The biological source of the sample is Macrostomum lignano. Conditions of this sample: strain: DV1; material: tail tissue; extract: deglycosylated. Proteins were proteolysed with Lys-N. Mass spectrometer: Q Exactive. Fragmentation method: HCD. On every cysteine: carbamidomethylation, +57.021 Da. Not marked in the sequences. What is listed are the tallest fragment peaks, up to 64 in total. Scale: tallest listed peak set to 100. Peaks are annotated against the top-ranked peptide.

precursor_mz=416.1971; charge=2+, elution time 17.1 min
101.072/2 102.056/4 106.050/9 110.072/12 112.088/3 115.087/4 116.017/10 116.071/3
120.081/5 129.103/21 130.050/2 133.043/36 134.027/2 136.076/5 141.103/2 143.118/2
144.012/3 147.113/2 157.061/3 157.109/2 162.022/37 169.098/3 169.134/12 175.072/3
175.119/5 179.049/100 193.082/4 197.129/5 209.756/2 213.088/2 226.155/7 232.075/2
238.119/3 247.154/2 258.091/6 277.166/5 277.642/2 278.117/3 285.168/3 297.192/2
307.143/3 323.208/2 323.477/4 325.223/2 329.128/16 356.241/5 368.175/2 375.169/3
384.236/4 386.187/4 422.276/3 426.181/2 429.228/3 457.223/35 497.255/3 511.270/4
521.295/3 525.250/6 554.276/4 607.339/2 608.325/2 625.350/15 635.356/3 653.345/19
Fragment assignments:
ion	m/z
immonium C(cam)	133.04
y1	179.05
b2	226.16
b5(2+)	277.64
y2	278.12
internal PCA	329.13
b3-H2O	368.18
y3	375.17
b3	386.19
internal PCAP	426.18
a4	429.23
b4	457.22
internal PCAPV	525.25
b5	554.28
a6	625.35
b6	653.35
ID: KPCAPVC
Match probability: 99%
Mods: only the fixed ones
Precursor mass error: +2.1 ppm
Bond coverage: 5 of 6
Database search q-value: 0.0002
Protein match: IGFBP N-terminal domain-containing protein (A0A1I8HLG2)
Protein's organism: Macrostomum lignano
Neutral mass: 830.380 Da